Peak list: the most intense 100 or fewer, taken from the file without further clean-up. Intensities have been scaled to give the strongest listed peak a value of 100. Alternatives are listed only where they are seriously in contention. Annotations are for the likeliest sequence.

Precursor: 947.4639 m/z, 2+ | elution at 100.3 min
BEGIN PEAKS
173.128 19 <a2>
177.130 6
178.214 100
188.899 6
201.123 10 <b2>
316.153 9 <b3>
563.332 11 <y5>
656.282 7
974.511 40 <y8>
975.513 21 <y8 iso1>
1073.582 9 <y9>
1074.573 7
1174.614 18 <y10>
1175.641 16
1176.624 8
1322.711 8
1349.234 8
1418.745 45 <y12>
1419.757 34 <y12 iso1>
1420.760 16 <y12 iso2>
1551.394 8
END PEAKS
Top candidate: TVDC(cam)PFTVTFYGALFR
Confidence: good
Lower-ranked matches: n/a
Modified residues: carbamidomethylation on C4 | Calculated mass: 1892.9131 Da | Source protein: Dual specificity mitogen-activated protein kinase kinase 6 (MAP2K6, P52564) | Position in protein: 106-121 | Neutral mass: 1892.913 Da | Stretches of unproven order: T1-V2, P5-F6, T9-Y11, G12-R16

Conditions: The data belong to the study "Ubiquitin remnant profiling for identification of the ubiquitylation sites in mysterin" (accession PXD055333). The sample analysed here came from Homo sapiens. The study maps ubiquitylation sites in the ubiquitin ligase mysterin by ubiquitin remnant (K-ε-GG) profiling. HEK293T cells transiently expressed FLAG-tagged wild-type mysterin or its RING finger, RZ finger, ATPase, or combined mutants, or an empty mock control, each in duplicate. Experimental condition: strain: HEK293T; material: cells; genotype: mysterin RING finger and RZ finger mutant (H4014N/H4509A) overexpression; extract: K-ε-GG ubiquitin remnant peptide enrichment. Digested with trypsin. Mass spectrometer: Orbitrap Fusion Lumos. Fragmentation method: HCD.